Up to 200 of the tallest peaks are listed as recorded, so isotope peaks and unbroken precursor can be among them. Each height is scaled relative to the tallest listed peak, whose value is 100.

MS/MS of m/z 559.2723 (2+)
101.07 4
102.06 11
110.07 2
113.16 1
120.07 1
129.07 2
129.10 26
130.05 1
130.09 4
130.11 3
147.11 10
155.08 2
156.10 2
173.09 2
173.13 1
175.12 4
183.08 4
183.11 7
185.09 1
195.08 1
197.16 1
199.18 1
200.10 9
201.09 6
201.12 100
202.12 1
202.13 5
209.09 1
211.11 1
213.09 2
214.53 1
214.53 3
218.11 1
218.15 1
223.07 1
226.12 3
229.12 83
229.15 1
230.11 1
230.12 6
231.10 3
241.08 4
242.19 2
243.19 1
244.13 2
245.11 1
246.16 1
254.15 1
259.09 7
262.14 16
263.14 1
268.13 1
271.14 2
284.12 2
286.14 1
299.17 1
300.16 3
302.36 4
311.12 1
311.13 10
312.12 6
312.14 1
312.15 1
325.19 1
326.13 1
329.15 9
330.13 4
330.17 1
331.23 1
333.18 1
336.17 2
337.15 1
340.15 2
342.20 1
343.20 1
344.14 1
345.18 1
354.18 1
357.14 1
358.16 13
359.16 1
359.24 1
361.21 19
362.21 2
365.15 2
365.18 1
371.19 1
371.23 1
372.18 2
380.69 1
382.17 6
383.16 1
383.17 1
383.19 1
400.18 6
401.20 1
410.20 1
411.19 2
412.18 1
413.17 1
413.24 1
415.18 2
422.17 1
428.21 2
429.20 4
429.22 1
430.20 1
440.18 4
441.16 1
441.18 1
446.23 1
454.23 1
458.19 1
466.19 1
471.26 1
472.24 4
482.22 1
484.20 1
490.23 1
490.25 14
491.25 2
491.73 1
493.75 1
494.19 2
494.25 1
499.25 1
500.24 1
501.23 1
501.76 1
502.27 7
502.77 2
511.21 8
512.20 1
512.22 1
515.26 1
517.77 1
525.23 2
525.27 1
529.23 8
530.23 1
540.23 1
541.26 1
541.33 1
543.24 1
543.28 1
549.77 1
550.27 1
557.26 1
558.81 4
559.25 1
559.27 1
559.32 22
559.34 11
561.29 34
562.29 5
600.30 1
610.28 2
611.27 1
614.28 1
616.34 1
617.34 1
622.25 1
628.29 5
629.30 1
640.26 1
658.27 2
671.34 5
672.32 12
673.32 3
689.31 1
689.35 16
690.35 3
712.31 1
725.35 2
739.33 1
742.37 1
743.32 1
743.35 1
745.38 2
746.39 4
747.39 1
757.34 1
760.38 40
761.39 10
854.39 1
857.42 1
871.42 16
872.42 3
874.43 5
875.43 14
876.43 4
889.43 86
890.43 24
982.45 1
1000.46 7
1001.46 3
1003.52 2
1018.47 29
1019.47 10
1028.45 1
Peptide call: VEEAQAEVDK
P(correct): 0.99
Modifications: none | Elemental formula: C46H76N12O20 | Calculated monoisotopic mass: 1116.5299 Da | Precursor mass error: +0.1 ppm | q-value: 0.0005 | Precursor neutral mass: 1116.530 Da
Interpreted peaks: immonium Q at 101.07, immonium E at 102.06, y1-H2O at 129.10, y1-NH3 at 130.09, y1-H2O M+1 at 130.11, y1 at 147.11, internal EA-CO at 173.09, internal EA-H2O at 183.08, internal AQ at 200.10, internal EA at 201.09, a2 at 201.12, a2 M+1 at 202.13, b2-H2O at 211.11, b2 at 229.12, b2 M+1 at 230.12, internal EE-CO at 231.10, internal EE-H2O at 241.08, y2-H2O at 244.13, y2-NH3 at 245.11, internal EE at 259.09, y2 at 262.14, y2 M+1 at 263.14, internal AQA at 271.14, internal AEV at 300.16, internal EAQ-H2O at 311.13, internal EEA-H2O at 312.12, internal EAQ-H2O M+1 at 312.14, internal EVD-H2O at 326.13, internal EAQ at 329.15, internal EEA at 330.13, a3 at 330.17, y6-H2O++ at 336.17, b3-H2O at 340.15, y3-H2O at 343.20, internal EVD at 344.14, y6++ at 345.18, b3 at 358.16, b3 M+1 at 359.16, y3 at 361.21, y3 M+1 at 362.21, y7-NH3++ at 372.18, y7++ at 380.69, internal EAQA at 400.18, a4 at 401.20, b4-H2O at 411.19, internal AEVD at 415.18, internal QAEV at 428.21, b4 at 429.20, internal QAEV M+1 at 429.22, b4 M+1 at 430.20, internal EEAQ at 458.19, y4-H2O at 472.24, y4 at 490.25, y4 M+1 at 491.25, b5-NH3 at 540.23, y5-H2O at 543.28, b5 at 557.26, precursor++ at 559.27, y5 at 561.29, y5 M+1 at 562.29, a6 at 600.30, b6-H2O at 610.28, b6-NH3 at 611.27, b6 at 628.29, b6 M+1 at 629.30, y6-H2O at 671.34, y6-NH3 at 672.32, y6-NH3 M+1 at 673.32, y6 at 689.35, y6 M+1 at 690.35, b7-H2O at 739.33, y7-H2O at 742.37, y7-NH3 at 743.35, b7 at 757.34, y7 at 760.38, y7 M+1 at 761.39, y8-H2O at 871.42, y8-H2O M+1 at 872.42, y8 at 889.43, y8 M+1 at 890.43, y9-H2O at 1000.46, y9-H2O M+1 at 1001.46, y9 at 1018.47, y9 M+1 at 1019.47

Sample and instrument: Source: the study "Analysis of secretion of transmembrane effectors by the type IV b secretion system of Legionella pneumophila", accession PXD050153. Sample from Legionella pneumophila. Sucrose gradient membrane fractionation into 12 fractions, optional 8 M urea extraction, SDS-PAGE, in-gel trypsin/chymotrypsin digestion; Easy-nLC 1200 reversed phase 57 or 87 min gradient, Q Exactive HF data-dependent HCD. For digestion, trypsin was used. Fragmentation | HCD.